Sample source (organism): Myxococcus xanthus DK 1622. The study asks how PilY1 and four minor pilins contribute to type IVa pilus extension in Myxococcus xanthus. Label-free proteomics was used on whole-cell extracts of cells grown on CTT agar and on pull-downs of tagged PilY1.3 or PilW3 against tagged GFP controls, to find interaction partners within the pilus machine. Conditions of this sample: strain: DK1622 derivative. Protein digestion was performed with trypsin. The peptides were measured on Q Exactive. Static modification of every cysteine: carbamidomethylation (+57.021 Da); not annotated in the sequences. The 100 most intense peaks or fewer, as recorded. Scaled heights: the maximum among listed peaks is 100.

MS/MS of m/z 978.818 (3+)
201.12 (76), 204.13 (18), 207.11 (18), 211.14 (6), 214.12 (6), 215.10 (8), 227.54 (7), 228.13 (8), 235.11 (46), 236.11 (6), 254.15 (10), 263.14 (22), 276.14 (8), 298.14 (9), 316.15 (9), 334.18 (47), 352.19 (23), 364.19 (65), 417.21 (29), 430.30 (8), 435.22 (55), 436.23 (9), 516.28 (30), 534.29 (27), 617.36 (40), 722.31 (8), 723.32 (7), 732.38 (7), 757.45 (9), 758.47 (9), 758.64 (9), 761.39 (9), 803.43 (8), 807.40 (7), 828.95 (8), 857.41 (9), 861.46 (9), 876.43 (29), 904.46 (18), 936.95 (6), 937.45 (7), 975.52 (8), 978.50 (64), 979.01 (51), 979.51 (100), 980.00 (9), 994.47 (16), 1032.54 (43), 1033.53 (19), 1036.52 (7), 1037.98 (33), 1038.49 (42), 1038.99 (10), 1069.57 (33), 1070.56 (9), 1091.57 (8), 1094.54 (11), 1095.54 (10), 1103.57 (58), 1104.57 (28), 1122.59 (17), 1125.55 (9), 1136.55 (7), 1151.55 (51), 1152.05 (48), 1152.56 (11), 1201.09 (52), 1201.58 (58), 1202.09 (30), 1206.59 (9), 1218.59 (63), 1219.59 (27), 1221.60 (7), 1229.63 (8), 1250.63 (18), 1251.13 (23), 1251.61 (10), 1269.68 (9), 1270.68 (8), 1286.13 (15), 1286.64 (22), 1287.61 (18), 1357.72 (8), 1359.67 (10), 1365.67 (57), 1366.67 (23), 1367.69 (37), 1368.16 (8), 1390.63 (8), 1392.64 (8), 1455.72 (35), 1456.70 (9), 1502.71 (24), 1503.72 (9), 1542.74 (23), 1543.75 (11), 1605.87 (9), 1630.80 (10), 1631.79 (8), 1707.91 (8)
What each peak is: 201.12 b2, 207.11 internal YA-CO, 214.12 internal VN, 215.10 internal DV, 228.13 internal NL, 235.11 internal YA, 236.11 internal YA iso1, 263.14 internal VY, 298.14 internal LSD-H2O, 316.15 internal LSD, 334.18 internal VYA, 364.19 b3, 417.21 b4-H2O, 435.22 b4, 436.23 b4 iso1, 516.28 b5-H2O, 534.29 b5, 617.36 y5, 732.38 y6, 803.43 y7, 807.40 y15-NH3(2+), 904.46 y8, 936.95 y17(2+), 937.45 y17(2+) iso1, 975.52 y9, 994.47 y18(2+), 1032.54 y10, 1037.98 y19(2+), 1038.49 y19(2+) iso1, 1038.99 y19(2+) iso2, 1094.54 y20(2+), 1103.57 y11, 1104.57 y11 iso1, 1151.55 y21(2+), 1152.05 y21(2+) iso1, 1152.56 y21(2+) iso2, 1201.09 y22(2+), 1201.58 y22(2+) iso1, 1202.09 y22(2+) iso2, 1218.59 y12, 1219.59 y12 iso1, 1250.63 y23(2+), 1251.13 y23(2+) iso1, 1286.13 y24(2+), 1286.64 y24(2+) iso1, 1365.67 y13, 1366.67 y13 iso1, 1367.69 y25(2+), 1502.71 y14, 1503.72 y14 iso1, 1630.80 y15
Ranked matches: {"TVYAVVNLSDLEQHFDAGATADVETLR": 0.99}
Elemental formula: C128H200N34O45
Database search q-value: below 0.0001
Residues whose order the peaks leave open: T1-V2, L11-E12, V23-R27